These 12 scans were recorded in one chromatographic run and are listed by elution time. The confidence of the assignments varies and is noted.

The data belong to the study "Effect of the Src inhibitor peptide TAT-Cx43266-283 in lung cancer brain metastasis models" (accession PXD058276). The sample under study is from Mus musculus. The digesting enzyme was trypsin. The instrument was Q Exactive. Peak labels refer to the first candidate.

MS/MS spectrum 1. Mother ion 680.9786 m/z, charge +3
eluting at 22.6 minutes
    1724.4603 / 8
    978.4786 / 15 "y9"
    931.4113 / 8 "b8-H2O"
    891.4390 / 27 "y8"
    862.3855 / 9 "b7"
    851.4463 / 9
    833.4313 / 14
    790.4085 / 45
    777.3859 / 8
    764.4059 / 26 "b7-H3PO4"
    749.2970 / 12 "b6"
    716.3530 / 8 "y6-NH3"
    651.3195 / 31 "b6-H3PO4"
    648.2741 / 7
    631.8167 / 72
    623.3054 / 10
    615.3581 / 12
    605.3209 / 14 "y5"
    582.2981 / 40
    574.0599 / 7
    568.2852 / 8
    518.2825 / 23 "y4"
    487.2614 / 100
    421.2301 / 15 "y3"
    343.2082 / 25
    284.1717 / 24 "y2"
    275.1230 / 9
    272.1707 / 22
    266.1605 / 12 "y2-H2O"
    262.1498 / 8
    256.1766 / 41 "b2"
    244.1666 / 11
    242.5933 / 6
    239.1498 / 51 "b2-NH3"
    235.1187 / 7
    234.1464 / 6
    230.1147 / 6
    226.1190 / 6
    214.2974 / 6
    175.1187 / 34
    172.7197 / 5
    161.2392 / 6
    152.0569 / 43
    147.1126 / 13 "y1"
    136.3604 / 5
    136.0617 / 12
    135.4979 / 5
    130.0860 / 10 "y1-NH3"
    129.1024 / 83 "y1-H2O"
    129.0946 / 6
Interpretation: VRPNS[Phospho]DLSNSTGQSPHHK - 99%

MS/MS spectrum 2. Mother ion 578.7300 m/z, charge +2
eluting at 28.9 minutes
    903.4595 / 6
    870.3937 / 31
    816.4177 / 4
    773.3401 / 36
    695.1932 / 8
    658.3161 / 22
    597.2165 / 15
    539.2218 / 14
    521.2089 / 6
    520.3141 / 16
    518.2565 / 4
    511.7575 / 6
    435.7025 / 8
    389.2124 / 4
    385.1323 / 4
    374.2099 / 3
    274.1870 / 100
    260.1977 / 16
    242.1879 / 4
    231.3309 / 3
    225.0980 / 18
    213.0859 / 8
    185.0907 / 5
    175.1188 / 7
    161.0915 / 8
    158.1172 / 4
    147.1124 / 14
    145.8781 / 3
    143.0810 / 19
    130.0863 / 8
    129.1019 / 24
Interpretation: no confident match

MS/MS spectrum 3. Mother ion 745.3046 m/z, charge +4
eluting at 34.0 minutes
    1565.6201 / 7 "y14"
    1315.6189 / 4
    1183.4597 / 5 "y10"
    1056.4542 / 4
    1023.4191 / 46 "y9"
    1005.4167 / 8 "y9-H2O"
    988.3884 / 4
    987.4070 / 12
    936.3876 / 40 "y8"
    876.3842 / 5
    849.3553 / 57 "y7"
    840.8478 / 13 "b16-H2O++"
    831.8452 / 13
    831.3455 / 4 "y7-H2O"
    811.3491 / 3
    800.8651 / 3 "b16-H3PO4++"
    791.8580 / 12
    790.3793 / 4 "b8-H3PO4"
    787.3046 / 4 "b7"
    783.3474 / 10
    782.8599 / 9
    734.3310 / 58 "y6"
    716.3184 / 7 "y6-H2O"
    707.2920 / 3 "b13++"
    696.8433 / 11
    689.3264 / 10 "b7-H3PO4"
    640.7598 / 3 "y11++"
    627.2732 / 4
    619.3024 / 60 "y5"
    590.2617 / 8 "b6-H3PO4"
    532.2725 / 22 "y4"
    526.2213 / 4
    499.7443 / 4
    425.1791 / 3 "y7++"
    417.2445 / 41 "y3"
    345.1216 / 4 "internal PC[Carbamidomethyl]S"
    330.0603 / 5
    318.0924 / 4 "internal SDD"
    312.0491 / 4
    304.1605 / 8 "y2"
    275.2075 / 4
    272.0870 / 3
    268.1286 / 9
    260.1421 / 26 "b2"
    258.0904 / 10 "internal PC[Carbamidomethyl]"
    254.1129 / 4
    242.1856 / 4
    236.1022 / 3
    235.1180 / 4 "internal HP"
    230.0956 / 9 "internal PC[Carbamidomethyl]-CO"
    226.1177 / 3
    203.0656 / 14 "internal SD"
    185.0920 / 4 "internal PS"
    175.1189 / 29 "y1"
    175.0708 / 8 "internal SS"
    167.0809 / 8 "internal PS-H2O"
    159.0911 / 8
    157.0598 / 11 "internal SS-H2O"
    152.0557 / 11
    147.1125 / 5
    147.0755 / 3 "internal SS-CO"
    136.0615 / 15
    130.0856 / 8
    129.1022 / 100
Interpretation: MKSS[Phospho]SSVTTSEAHPSTPC[Carbamidomethyl]SSDDSDLER - 25%; alternatively MKSSS[Phospho]SVTTSEAHPSTPC[Carbamidomethyl]SSDDSDLER - 25%; alternatively MKS[Phospho]SSSVTTSEAHPSTPC[Carbamidomethyl]SSDDSDLER - 25%; alternatively MKSSSS[Phospho]VTTSEAHPSTPC[Carbamidomethyl]SSDDSDLER - 15%
Positional isomers that this scan does not fully resolve.

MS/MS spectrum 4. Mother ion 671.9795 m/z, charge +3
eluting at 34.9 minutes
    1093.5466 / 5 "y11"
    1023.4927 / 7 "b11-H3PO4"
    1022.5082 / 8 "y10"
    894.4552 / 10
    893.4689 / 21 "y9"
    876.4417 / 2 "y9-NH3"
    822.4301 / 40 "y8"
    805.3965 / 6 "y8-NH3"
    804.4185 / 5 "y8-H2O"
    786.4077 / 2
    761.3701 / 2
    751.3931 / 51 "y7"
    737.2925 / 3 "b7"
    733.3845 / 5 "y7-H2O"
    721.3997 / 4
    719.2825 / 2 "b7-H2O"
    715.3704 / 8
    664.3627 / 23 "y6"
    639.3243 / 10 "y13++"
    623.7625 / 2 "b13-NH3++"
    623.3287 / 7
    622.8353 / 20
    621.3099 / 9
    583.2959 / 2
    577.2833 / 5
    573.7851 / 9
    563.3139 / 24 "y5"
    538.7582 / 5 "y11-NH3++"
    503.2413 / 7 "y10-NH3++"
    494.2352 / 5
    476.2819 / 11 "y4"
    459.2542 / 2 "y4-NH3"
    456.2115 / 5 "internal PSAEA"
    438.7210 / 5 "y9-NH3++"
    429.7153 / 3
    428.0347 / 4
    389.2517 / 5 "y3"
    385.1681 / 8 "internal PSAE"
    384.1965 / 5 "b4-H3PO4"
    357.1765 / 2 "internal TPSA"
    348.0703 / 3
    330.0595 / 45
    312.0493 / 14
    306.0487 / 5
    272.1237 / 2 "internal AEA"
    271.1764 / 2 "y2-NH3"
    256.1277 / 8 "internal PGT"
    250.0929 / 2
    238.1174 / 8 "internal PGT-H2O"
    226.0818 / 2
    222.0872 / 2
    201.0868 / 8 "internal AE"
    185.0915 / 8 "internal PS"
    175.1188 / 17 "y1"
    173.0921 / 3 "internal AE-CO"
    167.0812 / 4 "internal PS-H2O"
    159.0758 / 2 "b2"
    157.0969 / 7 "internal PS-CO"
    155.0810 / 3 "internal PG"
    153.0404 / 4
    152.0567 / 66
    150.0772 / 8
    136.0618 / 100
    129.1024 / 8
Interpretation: GTS[Phospho]RPGTPSAEAASTSSTLR - 80%; alternatively GTSRPGT[Phospho]PSAEAASTSSTLR - 15%
Positional isomers that this scan does not fully resolve.

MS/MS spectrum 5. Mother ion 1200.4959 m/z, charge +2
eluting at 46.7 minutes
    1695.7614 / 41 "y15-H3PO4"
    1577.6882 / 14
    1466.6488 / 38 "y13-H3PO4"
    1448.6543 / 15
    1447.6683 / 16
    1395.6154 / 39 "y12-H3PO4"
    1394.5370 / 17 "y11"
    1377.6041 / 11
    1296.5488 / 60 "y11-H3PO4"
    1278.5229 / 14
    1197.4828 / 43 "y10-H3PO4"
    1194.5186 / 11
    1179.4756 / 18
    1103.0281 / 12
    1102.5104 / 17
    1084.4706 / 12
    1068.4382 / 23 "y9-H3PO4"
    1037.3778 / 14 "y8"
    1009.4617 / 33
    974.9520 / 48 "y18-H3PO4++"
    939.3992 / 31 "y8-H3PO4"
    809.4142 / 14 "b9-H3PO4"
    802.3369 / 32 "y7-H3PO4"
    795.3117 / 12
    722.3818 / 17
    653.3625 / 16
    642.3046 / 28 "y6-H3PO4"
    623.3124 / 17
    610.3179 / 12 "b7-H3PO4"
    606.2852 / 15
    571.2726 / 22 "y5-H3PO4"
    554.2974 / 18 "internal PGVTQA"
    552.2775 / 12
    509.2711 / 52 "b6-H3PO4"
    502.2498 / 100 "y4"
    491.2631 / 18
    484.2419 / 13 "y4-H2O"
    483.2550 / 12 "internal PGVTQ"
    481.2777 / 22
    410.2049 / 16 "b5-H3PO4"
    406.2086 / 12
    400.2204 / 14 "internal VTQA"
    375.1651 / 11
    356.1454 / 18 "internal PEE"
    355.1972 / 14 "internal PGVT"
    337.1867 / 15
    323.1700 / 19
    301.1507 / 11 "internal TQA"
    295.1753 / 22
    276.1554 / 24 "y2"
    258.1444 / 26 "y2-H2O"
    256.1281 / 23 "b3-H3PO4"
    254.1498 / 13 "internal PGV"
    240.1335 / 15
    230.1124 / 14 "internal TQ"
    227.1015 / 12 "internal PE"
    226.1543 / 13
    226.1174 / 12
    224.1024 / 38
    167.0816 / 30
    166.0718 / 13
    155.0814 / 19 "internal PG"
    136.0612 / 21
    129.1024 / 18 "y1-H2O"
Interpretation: SVS[Phospho]PGVTQAVVEEHC[Carbamidomethyl]AS[Phospho]PEEK - 80%; alternatively S[Phospho]VSPGVTQAVVEEHC[Carbamidomethyl]AS[Phospho]PEEK - 20%
Positional isomers that this scan does not fully resolve.

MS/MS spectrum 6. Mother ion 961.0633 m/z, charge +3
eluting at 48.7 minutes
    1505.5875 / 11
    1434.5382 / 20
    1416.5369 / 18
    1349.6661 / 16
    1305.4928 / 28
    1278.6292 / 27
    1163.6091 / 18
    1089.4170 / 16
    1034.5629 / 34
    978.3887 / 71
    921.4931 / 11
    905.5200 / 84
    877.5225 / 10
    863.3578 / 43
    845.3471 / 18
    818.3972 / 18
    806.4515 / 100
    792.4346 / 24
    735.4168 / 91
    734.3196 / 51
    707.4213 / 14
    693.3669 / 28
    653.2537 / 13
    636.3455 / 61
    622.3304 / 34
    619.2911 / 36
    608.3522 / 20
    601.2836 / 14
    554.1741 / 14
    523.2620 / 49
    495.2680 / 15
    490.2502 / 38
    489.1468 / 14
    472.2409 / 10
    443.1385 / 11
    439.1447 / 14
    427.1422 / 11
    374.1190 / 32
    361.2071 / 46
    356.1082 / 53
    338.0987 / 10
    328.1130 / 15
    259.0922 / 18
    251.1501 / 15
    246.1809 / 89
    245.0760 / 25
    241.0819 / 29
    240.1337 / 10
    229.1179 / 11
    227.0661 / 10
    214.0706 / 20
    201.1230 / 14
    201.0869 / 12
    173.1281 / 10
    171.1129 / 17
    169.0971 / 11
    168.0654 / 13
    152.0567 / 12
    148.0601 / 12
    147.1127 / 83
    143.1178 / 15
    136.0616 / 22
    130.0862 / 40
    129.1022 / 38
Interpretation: unidentified

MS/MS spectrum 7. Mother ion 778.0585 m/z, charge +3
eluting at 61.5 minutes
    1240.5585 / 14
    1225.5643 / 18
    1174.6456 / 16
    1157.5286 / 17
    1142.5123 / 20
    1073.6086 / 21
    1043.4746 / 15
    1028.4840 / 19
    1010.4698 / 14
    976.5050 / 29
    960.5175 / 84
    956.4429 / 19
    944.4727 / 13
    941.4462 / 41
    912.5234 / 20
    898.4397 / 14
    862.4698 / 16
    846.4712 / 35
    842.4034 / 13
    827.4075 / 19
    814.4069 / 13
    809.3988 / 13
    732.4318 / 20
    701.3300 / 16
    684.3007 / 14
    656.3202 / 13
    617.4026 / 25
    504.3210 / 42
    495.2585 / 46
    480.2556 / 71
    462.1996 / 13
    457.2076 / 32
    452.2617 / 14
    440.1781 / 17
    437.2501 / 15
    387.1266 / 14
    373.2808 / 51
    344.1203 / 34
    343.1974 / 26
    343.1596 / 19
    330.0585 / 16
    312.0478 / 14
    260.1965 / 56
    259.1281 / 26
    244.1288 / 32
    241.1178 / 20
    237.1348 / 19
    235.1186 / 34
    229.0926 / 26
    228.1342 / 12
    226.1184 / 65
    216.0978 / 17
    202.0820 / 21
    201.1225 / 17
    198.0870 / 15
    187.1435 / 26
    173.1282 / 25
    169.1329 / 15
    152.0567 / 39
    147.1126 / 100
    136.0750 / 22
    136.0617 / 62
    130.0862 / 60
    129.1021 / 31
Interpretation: unknown

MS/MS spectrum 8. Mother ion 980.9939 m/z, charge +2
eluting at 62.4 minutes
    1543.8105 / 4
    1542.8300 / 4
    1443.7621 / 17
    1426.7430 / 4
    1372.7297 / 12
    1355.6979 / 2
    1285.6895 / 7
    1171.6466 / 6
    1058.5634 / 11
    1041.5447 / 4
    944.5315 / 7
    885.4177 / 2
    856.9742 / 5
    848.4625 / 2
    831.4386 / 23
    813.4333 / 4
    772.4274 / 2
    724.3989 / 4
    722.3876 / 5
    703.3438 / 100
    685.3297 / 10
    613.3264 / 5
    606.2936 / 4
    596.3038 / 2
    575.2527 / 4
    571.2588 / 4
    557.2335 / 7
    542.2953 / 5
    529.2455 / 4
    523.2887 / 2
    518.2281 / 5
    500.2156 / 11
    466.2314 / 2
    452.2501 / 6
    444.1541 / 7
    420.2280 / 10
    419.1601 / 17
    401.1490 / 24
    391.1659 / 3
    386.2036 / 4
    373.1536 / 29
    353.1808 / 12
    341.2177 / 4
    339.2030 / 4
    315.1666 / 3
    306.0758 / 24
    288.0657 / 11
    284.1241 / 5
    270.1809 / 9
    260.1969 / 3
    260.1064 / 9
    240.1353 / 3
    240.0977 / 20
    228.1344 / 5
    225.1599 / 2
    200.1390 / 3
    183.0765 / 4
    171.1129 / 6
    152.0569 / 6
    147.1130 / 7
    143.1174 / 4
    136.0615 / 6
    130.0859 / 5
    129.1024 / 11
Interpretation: no reliable match

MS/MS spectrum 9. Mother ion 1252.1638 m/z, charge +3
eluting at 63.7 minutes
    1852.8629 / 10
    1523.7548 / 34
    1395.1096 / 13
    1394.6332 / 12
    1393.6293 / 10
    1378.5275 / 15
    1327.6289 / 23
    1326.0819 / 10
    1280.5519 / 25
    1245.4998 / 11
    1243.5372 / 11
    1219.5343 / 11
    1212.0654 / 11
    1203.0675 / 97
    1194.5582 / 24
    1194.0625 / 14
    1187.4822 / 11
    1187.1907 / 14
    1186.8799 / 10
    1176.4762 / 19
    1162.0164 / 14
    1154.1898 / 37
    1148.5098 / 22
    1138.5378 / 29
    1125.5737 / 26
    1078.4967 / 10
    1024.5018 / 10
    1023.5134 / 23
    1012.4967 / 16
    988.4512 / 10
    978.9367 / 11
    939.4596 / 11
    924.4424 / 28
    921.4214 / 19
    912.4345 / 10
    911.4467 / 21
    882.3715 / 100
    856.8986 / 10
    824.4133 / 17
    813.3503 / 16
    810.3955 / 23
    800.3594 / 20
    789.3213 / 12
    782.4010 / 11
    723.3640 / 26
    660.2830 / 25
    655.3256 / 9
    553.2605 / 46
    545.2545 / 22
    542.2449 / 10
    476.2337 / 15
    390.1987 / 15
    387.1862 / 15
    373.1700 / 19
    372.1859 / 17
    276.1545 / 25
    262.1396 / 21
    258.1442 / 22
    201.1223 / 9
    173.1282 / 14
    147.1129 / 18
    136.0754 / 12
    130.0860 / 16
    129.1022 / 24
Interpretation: not identified

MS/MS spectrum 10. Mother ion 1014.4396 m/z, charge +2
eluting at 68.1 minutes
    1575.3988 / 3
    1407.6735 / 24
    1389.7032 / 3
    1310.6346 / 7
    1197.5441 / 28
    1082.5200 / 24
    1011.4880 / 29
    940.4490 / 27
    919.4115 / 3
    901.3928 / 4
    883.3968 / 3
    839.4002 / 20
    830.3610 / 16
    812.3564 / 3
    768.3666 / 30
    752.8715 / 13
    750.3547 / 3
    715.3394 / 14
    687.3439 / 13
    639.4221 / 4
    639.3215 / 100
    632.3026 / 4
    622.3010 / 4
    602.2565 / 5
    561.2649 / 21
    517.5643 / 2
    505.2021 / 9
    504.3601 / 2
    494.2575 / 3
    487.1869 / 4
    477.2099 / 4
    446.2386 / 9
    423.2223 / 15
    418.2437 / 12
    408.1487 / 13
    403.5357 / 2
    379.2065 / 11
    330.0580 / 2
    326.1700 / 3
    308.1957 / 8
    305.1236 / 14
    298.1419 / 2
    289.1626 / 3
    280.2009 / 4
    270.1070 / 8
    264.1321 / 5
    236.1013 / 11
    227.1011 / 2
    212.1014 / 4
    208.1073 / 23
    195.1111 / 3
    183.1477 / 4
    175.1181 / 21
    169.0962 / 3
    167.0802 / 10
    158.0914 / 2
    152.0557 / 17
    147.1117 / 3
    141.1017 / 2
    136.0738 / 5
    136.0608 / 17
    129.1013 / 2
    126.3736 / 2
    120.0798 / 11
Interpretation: no peptide assigned

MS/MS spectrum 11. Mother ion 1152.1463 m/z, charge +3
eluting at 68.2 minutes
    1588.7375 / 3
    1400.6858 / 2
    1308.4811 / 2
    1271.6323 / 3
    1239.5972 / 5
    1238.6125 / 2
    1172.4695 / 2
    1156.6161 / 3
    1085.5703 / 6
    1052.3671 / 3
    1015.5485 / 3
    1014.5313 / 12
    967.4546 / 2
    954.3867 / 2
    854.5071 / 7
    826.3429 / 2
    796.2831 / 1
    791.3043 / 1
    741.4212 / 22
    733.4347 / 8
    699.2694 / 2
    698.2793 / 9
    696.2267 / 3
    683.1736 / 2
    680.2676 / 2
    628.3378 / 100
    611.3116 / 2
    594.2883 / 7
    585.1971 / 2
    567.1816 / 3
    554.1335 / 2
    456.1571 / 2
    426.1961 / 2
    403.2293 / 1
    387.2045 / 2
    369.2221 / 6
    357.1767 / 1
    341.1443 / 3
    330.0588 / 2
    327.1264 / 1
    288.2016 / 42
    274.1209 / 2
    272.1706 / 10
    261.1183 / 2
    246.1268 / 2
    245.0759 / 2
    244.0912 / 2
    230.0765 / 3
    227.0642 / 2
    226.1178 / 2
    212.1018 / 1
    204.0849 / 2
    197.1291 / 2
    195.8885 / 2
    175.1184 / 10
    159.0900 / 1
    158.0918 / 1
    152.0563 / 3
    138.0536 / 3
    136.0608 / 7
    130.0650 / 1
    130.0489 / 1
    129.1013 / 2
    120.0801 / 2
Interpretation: no reliable match

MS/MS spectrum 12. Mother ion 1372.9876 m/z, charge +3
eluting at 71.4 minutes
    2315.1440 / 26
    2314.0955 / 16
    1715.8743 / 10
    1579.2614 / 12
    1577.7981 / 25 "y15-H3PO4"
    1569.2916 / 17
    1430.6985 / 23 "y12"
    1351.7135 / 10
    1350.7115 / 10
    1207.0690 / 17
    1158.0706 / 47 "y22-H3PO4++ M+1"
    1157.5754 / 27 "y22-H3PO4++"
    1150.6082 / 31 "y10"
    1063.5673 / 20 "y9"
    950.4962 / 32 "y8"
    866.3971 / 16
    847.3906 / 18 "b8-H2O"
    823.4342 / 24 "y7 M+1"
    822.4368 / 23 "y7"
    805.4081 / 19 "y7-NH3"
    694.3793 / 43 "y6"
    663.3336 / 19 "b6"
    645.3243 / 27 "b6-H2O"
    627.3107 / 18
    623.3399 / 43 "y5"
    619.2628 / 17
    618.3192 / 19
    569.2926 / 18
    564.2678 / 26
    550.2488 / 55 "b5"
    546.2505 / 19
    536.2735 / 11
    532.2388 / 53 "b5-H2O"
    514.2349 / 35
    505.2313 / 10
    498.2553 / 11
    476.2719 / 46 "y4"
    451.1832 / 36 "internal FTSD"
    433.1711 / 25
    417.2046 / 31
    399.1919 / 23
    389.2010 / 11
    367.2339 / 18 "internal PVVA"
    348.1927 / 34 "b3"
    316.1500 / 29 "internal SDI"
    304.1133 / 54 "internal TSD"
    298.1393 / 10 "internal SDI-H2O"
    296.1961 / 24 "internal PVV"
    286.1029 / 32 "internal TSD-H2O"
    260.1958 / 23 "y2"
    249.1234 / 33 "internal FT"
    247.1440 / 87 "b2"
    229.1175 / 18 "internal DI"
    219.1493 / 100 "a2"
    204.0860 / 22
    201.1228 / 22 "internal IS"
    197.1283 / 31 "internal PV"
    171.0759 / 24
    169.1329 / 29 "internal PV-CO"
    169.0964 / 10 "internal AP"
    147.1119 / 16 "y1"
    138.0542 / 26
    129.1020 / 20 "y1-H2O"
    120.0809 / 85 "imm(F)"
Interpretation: VFTSDISDPVVASTSQAPGMNLSHSASS[Phospho]LSLQQAFSELK - 30%; alternatively VFTSDISDPVVASTSQAPGMNLSHSAS[Phospho]SLSLQQAFSELK - 25%; alternatively VFTSDISDPVVASTSQAPGMNLSHS[Phospho]ASSLSLQQAFSELK - 15%; alternatively VFTSDISDPVVASTSQAPGMNLS[Phospho]HSASSLSLQQAFSELK - 15%
Positional isomers that this scan does not fully resolve.